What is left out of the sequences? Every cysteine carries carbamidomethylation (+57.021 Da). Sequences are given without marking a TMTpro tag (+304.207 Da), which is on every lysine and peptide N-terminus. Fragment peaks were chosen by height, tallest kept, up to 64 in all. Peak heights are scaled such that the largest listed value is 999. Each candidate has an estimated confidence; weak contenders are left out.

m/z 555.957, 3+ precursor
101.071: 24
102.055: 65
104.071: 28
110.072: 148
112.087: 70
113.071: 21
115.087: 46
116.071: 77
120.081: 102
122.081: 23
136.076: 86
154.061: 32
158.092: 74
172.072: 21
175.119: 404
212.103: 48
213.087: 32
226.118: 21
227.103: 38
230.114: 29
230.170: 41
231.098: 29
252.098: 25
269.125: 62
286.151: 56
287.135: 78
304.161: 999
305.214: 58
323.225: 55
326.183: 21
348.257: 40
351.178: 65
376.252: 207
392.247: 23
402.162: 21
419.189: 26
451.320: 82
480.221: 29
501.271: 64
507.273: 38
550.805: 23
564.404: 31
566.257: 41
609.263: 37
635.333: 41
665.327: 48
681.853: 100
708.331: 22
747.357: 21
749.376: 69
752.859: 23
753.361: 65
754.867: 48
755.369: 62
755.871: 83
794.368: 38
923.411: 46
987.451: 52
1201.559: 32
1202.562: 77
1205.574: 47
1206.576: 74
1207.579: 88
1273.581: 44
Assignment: APNREEVFDER
Confidence: almost certain, 99%
Calculated monoisotopic mass: 1664.8443 Da; Intensity explained: 57%; Bond coverage: 8 of 10; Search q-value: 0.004; Protein match: Vinculin (VCL, P18206); Protein positions: 619-629; Measured neutral mass: 1664.849 Da; Residues whose order the peaks leave open: P2-R4
Ions assigned: 102.06 imm. E | 112.09 imm. R-NH3 | 120.08 imm. F | 158.09 y1-NH3 | 175.12 y1 | 212.10 PN internal | 286.15 y2-H2O | 287.14 y2-NH3 | 304.16 y2 | 305.21 cleaved tag | 348.26 a1 | 376.25 b1 | 402.16 y3-NH3 | 419.19 y3 | 501.27 b6++ | 550.81 b7++ | 566.26 y4 | 665.33 y5 | 681.85 b9++ | 794.37 y6 | 923.41 y7 | 1273.58 y10-NH3

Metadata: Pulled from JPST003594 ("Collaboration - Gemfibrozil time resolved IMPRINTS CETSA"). The biological material was derived from Homo sapiens. Recorded for this sample: strain: PC3; fraction: 18. Digestion: trypsin. The instrument was Q Exactive, and the fragmentation method was HCD.